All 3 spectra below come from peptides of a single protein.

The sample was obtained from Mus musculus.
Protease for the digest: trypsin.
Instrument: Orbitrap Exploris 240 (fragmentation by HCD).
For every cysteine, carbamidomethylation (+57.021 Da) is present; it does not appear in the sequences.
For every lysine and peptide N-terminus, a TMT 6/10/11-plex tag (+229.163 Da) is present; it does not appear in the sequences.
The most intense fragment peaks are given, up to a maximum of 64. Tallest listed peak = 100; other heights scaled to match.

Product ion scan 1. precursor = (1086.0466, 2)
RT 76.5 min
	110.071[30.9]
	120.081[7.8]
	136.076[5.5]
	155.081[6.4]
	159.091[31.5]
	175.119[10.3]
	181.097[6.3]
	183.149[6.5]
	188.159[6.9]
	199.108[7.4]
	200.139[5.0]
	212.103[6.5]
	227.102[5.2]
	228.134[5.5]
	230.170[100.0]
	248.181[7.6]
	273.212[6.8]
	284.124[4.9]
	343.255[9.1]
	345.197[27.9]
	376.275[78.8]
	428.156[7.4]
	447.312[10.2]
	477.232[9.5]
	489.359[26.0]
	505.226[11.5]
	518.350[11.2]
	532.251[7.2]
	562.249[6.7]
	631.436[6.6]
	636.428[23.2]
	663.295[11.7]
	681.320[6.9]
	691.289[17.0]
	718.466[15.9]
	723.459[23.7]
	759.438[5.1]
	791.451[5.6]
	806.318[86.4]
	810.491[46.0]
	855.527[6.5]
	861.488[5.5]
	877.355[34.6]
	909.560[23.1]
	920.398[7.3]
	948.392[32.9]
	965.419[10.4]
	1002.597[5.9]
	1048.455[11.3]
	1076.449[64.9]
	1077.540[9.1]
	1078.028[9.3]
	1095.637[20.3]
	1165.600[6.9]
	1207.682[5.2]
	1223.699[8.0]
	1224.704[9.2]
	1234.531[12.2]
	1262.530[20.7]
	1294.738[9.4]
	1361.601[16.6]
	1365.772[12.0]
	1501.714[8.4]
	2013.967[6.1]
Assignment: DCGEDAAQWVSSFLK (0.99)
Ion assignments:
| m/z | ion |
|---|---|
| 376.275 | y1 |
| 489.359 | y2 |
| 636.428 | y3 |
| 723.459 | y4 |
| 810.491 | y5 |
| 909.560 | y6 |
| 1095.637 | y7 |
| 1223.699 | y8 |
| 1294.738 | y9 |
| 1365.772 | y10 |
| 345.197 | b1 |
| 505.226 | b2 |
| 562.249 | b3 |
| 691.289 | b4 |
| 806.318 | b5 |
| 877.355 | b6 |
| 948.392 | b7 |
| 1076.449 | b8 |
| 1262.530 | b9 |
| 1361.601 | b10 |
| 477.232 | a2 |
| 663.295 | a4 |
| 920.398 | a7 |
| 1048.455 | a8 |
| 1234.531 | a9 |
| 1077.540 | p-17^2+ |
| 120.081 | imm F |
| 159.091 | imm W |
| 230.170 | whole tag |
| 1224.704 | y8 isotope |

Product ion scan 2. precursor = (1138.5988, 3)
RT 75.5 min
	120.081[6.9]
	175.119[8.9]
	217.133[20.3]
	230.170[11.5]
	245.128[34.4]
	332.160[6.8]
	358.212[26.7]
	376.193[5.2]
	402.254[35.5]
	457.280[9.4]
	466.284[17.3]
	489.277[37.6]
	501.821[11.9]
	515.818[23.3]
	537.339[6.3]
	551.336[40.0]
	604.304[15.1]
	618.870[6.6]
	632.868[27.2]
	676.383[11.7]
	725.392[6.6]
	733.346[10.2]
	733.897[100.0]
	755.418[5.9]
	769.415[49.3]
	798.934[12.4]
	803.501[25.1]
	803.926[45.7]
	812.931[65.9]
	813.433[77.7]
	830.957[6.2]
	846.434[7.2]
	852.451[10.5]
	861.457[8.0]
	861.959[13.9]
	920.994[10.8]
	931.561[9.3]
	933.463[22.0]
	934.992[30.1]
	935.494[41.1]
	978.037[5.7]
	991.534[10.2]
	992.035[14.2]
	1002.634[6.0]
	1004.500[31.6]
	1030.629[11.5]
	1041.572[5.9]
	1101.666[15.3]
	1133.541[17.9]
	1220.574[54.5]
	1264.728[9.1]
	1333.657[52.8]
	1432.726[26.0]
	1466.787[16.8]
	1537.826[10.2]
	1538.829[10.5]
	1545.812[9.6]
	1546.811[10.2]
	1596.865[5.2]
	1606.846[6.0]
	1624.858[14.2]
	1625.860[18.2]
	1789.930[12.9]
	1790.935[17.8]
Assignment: TKDQVAYSDASPFLVLSEASLEDLNSR (0.99)
Ion assignments:
| m/z | ion |
|---|---|
| 175.119 | y1 |
| 376.193 | y3 |
| 489.277 | y4 |
| 604.304 | y5 |
| 733.346 | y6 |
| 846.434 | y7 |
| 933.463 | y8 |
| 1004.500 | y9 |
| 1133.541 | y10 |
| 1220.574 | y11 |
| 1333.657 | y12 |
| 1432.726 | y13 |
| 1545.812 | y14 |
| 1789.930 | y16 |
| 803.501 | b3 |
| 402.254 | b3^2+ |
| 931.561 | b4 |
| 466.284 | b4^2+ |
| 1030.629 | b5 |
| 515.818 | b5^2+ |
| 1101.666 | b6 |
| 551.336 | b6^2+ |
| 1264.728 | b7 |
| 632.868 | b7^2+ |
| 676.383 | b8^2+ |
| 1466.787 | b9 |
| 733.897 | b9^2+ |
| 1537.826 | b10 |
| 769.415 | b10^2+ |
| 1624.858 | b11 |
| 812.931 | b11^2+ |
| 861.457 | b12^2+ |
| 934.992 | b13^2+ |
| 991.534 | b14^2+ |
| 457.280 | b4-18^2+ |
| 1606.846 | b11-18 |
| 803.926 | b11-18^2+ |
| 852.451 | b12-18^2+ |
| 1002.634 | a5 |
| 1596.865 | a11 |
| 217.133 | internal PF-28 |
| 245.128 | internal PF |
| 332.160 | internal SPF |
| 358.212 | internal PFL |
| 120.081 | imm F |
| 230.170 | whole tag |
| 813.433 | b11^2+ isotope |
| 861.959 | b12^2+ isotope |
| 935.494 | b13^2+ isotope |
| 992.035 | b14^2+ isotope |
| 1538.829 | b10 isotope |
| 1546.811 | y14 isotope |
| 1625.860 | b11 isotope |
| 1790.935 | y16 isotope |

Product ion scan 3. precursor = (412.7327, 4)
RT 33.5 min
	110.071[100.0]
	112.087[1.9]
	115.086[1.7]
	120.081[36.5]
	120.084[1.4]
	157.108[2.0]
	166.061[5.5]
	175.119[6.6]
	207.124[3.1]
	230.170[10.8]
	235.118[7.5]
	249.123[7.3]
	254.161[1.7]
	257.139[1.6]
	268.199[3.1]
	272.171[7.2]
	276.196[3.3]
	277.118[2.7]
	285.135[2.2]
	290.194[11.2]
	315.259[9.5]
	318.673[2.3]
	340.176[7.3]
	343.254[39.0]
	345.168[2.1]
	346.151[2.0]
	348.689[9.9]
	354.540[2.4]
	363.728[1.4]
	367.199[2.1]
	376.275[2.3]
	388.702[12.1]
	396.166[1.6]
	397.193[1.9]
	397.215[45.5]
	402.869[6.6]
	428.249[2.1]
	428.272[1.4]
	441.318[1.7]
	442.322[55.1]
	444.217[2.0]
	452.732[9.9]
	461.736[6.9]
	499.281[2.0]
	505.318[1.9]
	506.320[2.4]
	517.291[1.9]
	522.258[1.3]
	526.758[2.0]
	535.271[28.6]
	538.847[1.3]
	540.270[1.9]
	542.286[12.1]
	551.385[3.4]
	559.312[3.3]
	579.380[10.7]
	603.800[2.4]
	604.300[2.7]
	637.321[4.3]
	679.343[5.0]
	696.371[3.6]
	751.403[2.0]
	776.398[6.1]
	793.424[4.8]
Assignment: LVHFEPHMRPR (0.99)
Ion assignments:
| m/z | ion |
|---|---|
| 175.119 | y1 |
| 272.171 | y2 |
| 428.272 | y3 |
| 559.312 | y4 |
| 696.371 | y5 |
| 348.689 | y5^2+ |
| 793.424 | y6 |
| 397.215 | y6^2+ |
| 461.736 | y7^2+ |
| 535.271 | y8^2+ |
| 603.800 | y9^2+ |
| 402.869 | y9^3+ |
| 343.254 | b1 |
| 442.322 | b2 |
| 579.380 | b3 |
| 290.194 | b3^2+ |
| 363.728 | b4^2+ |
| 428.249 | b5^2+ |
| 157.108 | y1-18 |
| 254.161 | y2-18 |
| 542.286 | y4-17 |
| 679.343 | y5-17 |
| 340.176 | y5-17^2+ |
| 776.398 | y6-17 |
| 388.702 | y6-17^2+ |
| 452.732 | y7-18^2+ |
| 526.758 | y8-17^2+ |
| 315.259 | a1 |
| 551.385 | a3 |
| 207.124 | internal PH-28 |
| 235.118 | internal PH |
| 249.123 | internal FE-28 |
| 257.139 | internal HF-28 |
| 277.118 | internal FE |
| 285.135 | internal HF |
| 522.258 | internal PHMR |
| 110.071 | imm H |
| 112.087 | imm R-17 |
| 120.081 | imm F |
| 230.170 | whole tag |
| 604.300 | y9^2+ isotope |

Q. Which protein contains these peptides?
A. Mitochondrial amidoxime-reducing component 1 (Mtarc1, Q9CW42).

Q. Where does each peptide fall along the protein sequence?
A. DCGEDAAQWVSSFLK (163-177), LVHFEPHMRPR (183-193), TKDQVAYSDASPFLVLSEASLEDLNSR (204-230).

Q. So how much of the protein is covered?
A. Of the 340 residues in the protein, the peptides cover 53, or 16%.